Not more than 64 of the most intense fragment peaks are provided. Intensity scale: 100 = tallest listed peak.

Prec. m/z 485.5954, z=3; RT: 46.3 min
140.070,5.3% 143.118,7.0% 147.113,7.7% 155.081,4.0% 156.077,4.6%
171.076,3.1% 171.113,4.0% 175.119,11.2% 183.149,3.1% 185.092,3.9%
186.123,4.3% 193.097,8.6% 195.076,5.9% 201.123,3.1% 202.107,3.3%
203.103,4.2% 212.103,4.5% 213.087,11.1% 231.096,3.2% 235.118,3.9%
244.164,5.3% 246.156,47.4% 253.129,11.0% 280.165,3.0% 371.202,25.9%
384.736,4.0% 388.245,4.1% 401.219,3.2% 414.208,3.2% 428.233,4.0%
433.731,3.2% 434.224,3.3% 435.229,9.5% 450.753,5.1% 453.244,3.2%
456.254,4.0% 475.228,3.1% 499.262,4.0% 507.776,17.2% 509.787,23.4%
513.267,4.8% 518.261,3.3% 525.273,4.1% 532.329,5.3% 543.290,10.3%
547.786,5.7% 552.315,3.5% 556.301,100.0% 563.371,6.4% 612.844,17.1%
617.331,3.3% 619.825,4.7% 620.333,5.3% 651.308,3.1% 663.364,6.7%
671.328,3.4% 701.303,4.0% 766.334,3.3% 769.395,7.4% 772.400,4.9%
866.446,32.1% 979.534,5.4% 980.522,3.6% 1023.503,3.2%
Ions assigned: 175.12 -> y1+ +R; 246.16 -> y2+ +A; 475.23 -> y4+ +ND; 401.22 -> y7++ +RVA; 450.75 -> y8++ +V; 507.78 -> y9++ +N; 556.30 -> y10++ +P; 371.20 -> y10+++; 612.84 -> y11++ +L; 663.36 -> y12++ +T; 231.10 -> b2+ +ET; 499.26 -> y9-NH3++; 547.79 -> y10-NH3++; 213.09 -> b2-H2O+; 203.10 -> a2+; 143.12 -> int. VA-CO; 171.11 -> int. VA; 212.10 -> int. PN
Proposed sequence: ETLPNVRVANDAR
Assignment confidence: 0.99
Also possible: n/a
PTMs: none
Molecular formula: C60H103N21O21
Monoisotopic mass: 1453.7637 Da
Precursor error: +0.4 ppm
Backbone bonds with an ion: 9 of 12
Protein match: Protein Dr1 (DR1, Q01658)
Protein positions: 24-36
Organism: Homo sapiens
Order not shown by the fragments: R7-A9, N10-D11

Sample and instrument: The sample derives from Homo sapiens. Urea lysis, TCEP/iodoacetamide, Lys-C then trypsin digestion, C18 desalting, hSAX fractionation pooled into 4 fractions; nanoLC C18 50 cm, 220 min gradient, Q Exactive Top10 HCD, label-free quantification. Experimental condition: strain: NB4; material: cells; medium: RPMI-1640; method: label-free nanoLC-MS/MS, Q Exactive, Top10 HCD. Proteolytic enzyme: trypsin. The data were collected using HCD fragmentation.